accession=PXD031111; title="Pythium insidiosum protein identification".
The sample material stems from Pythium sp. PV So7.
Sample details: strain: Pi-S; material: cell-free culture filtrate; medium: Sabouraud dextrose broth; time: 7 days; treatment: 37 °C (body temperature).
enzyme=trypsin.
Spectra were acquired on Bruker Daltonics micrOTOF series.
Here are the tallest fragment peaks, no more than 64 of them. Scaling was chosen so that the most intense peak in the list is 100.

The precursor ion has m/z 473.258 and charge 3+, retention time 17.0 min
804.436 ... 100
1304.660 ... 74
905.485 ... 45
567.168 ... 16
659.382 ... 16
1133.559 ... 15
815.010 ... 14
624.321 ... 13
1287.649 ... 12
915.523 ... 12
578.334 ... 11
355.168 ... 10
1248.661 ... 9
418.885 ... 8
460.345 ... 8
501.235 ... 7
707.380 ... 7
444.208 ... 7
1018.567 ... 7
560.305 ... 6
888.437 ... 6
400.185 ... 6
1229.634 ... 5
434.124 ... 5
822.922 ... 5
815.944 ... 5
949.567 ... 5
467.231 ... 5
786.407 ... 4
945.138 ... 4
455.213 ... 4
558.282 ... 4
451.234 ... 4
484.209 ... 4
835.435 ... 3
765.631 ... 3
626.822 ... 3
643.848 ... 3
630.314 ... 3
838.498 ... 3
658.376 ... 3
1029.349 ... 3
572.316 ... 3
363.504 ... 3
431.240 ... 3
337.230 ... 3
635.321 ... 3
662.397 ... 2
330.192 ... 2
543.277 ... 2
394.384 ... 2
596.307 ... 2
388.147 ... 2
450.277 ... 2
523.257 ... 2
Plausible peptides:
#1 IGNDLTPEQFKR: 0.99
Modified residues: none
Calculated monoisotopic mass: 1416.7361 Da
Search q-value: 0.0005
From protein: 4-hydroxyphenylpyruvate dioxygenase (P43SY_003425, A0AAD5LL67)
Residues: 344-355
Observed mass: 1416.752 Da
Order not shown by the fragments: N3-D4, F10-R12
Assigned peaks: b4 400.19, int(NDLT) 444.21, y3 450.28, y4 578.33, b6-H2O 596.31, y10++ 624.32, y5 707.38, y6 804.44, y7 905.49, y8 1018.57, y10-H2O 1229.63, y11-NH3 1287.65, y11 1304.66